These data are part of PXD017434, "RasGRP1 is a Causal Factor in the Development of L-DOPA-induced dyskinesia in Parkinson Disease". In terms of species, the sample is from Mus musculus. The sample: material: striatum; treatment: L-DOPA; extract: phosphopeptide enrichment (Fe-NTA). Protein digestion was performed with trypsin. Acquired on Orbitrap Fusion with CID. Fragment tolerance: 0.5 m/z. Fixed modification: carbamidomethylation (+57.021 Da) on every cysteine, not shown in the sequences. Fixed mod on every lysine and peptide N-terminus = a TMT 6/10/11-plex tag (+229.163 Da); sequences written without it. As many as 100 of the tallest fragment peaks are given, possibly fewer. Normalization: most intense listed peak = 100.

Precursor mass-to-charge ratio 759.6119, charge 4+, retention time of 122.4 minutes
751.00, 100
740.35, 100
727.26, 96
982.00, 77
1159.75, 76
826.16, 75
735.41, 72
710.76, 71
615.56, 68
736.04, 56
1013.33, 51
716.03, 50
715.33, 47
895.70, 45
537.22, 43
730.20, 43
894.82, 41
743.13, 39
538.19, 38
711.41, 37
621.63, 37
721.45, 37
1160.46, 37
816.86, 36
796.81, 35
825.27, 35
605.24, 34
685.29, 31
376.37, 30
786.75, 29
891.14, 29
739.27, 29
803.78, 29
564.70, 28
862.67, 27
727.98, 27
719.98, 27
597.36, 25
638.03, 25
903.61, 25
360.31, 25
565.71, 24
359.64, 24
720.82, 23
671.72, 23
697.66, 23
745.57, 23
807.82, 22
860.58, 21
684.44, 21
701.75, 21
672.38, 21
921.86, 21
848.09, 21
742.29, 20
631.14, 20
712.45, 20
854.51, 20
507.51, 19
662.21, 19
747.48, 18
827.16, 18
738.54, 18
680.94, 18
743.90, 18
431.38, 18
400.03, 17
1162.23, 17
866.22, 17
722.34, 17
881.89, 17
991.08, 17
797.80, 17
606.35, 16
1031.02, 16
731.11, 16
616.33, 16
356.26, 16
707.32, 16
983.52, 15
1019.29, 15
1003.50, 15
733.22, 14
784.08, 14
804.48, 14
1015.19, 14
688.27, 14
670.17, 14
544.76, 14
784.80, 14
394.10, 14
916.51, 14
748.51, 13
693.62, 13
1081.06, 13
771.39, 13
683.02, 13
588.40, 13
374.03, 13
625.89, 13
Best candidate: YNS(ph)PELDEEGYSIRPEEPGSTK
Probability: 70%
Alternatives: Y(ph)NSPELDEEGYSIRPEEPGSTK, probability 30%
From protein: SH3-containing GRB2-like protein 3-interacting protein 1 (Sgip1, Q8VD37) | Location: 76-97 | Precursor neutral mass: 3034.418 Da
Fragment matches for the leading candidate: 376.37 (y1) | 621.63 (y4) | 615.56 (y9^2+) | 715.33 (y11^2+) | 796.81 (y12^2+) | 825.27 (y13^2+) | 771.39 (b4) | 1013.33 (b6) | 803.78 (b11^2+) | 982.00 (b14^2+) | 1159.75 (b17^2+) | 735.41 (prec-H3PO4^4+)